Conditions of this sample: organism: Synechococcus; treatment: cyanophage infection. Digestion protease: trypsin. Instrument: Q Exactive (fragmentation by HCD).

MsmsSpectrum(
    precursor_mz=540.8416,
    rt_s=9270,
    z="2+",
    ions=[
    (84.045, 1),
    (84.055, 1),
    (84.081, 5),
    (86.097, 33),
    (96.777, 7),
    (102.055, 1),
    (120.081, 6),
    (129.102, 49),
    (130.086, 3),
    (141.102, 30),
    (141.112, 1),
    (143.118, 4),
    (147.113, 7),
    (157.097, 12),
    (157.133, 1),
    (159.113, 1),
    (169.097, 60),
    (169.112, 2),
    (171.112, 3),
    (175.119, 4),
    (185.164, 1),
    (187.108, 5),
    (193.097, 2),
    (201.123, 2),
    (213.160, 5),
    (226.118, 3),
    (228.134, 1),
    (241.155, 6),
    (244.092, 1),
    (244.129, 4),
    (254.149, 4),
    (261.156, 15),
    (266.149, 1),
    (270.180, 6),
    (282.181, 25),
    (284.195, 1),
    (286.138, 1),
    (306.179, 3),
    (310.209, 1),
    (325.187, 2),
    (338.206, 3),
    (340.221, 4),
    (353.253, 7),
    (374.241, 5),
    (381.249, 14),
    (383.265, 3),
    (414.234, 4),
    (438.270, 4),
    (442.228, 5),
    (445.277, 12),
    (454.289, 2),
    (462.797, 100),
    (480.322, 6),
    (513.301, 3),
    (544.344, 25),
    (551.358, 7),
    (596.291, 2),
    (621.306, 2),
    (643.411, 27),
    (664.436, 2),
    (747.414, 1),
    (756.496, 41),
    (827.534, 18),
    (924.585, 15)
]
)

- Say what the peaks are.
  84.08: imm(K-NH3) | 86.10: imm(L/I) | 129.10: a2 | 130.09: y1-NH3 | 141.10: int PA-CO | 143.12: int VA-CO | 147.11: y1 | 157.10: b2 | 169.10: int PA | 171.11: int VA | 185.16: int LV-CO | 213.16: int LV | 228.13: int LN | 244.13: y2-NH3 | 254.15: b3 | 261.16: y2 | 270.18: int VVA | 282.18: int PAL | 284.20: int ALV | 325.19: b4 | 374.24: y3 | 381.25: int VPAL | 383.27: int ALVV | 438.27: b5 | 445.28: y4 | 462.80: y9++ | 544.34: y5 | 551.36: int PALVVA | 643.41: y6 | 756.50: y7 | 827.53: y8 | 924.59: y9

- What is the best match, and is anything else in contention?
  1. GVPALVVALNK (prob. 0.99)

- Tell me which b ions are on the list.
  b2, b3, b4 and b5.

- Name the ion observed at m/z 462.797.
  The peak at m/z 462.797 is y9++: the last 9 residues (PALVVALNK), charge 2+.

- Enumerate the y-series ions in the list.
  y1, y2, y3, y4, y5, y6, y7, y8 and y9.